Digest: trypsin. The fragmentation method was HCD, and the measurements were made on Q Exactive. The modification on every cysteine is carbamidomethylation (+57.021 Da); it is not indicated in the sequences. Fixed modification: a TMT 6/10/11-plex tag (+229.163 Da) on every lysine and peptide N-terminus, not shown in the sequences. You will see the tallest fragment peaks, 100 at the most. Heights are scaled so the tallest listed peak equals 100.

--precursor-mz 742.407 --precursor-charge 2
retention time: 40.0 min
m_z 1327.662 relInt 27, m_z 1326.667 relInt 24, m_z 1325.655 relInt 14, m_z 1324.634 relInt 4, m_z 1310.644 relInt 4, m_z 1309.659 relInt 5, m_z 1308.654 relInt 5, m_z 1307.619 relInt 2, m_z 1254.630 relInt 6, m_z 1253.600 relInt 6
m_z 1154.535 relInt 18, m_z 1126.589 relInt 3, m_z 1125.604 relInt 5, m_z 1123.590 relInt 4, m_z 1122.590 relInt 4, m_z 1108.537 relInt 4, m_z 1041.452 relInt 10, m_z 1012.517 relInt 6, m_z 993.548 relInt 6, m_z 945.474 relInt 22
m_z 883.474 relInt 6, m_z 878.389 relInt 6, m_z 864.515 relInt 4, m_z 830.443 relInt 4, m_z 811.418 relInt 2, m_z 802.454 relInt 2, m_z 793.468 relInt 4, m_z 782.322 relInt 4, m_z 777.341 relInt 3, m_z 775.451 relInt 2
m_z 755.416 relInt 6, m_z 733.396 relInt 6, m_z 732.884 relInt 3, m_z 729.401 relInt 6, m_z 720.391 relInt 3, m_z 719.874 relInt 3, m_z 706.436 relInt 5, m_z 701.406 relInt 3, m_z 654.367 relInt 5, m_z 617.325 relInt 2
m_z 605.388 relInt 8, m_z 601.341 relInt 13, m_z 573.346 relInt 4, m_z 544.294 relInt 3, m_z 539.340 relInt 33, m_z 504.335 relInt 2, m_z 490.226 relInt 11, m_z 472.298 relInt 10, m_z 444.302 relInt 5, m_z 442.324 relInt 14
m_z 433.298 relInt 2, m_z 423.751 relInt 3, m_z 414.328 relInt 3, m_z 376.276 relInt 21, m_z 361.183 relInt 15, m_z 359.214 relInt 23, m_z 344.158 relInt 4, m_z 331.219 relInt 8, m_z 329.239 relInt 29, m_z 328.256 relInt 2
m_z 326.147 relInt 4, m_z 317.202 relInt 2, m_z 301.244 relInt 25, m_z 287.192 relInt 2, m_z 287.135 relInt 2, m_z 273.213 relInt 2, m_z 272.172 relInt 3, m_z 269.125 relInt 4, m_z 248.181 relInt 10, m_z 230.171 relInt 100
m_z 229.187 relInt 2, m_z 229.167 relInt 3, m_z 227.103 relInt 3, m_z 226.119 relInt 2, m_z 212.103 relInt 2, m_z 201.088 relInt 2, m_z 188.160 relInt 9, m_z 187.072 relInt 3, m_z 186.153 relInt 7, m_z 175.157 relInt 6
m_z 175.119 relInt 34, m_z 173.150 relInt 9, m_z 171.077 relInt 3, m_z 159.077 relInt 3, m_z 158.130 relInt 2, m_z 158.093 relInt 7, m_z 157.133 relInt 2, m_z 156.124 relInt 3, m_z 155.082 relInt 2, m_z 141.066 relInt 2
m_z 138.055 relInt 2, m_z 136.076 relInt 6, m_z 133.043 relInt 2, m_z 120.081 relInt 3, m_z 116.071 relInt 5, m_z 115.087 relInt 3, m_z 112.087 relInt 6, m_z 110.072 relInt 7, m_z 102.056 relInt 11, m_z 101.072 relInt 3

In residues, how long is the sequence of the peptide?
Residues: 8.

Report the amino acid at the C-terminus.
Lysine (K)

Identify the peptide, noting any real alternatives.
{"ELEQTDYK": 0.99}

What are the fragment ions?
y1 +K (376.28), y2 +Y (539.34), y3 +D (654.37), y4 +T (755.42), y5 +Q (883.47), y6 +E (1012.52), y7 +L (1125.60), b1 +E (359.21), b2 +L (472.30), b3 +E (601.34), b4 +Q (729.40), b5 +T (830.44), b6 +D (945.47), b7 +Y (1108.54), a1 (331.22), a2 (444.30), a3 (573.35), a4 (701.41), a5 (802.45), precursor-H2O++ (733.40), immonium Q (101.07), immonium E (102.06), immonium Y (136.08), cleaved tag (230.17)
Probable second peptide in the scan: VLYTSAEEGER/2 at m/z 741.89, with y1 (175.12), y3 (361.18), b2 (442.32), y4 (490.23), b3 (605.39), b4 (706.44), y7 (777.34), b5 (793.47), y8 (878.39), b7 (993.55), y9 (1041.45), b8 (1122.59), y10 (1154.54), b10 (1308.65)